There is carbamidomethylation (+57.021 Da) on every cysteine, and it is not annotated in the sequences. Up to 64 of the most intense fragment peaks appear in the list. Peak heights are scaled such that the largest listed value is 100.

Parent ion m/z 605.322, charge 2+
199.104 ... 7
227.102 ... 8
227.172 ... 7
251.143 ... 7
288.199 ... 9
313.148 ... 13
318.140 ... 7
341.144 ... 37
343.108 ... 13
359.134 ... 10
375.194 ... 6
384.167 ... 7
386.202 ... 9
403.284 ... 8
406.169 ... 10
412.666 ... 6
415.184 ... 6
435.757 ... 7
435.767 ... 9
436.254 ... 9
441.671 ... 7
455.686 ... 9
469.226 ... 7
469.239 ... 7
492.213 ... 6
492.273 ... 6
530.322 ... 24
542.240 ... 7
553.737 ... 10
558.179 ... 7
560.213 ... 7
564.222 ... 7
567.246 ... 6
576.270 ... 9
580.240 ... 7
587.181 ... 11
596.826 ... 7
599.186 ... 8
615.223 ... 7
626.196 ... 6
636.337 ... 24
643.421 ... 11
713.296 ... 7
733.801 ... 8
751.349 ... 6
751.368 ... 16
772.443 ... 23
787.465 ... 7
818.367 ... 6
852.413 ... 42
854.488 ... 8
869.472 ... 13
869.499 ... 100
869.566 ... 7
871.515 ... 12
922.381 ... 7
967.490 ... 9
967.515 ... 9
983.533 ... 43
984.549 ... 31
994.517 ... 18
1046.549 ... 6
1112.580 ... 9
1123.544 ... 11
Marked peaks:
y2 +LR 288.199
y4 +EL 530.322
y6 +EI 772.443
y7 +P 869.499
y8 +N 983.533
y8^2 492.273
y9 +E 1112.580
b2 +PE 227.102
b3 +N 341.144
b5 +PE 567.246
a2 199.104
a3 313.148
int PEIE 469.226
Matches:
* PENPEIELLR, probability 0.99
Modifications: none; Molecular formula: C53H88N14O18; Share of listed intensity explained: 37%; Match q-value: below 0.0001; Cleavage: one end was not made by the enzyme; Order not fixed by the main ion series: E7-L8, L9-R10

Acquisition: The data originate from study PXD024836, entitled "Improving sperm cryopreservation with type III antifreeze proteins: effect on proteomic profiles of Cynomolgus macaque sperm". Experimental condition: organism: Macaca fascicularis; material: sperm. The peptides result from digestion with trypsin. Data acquired on timsTOF Pro.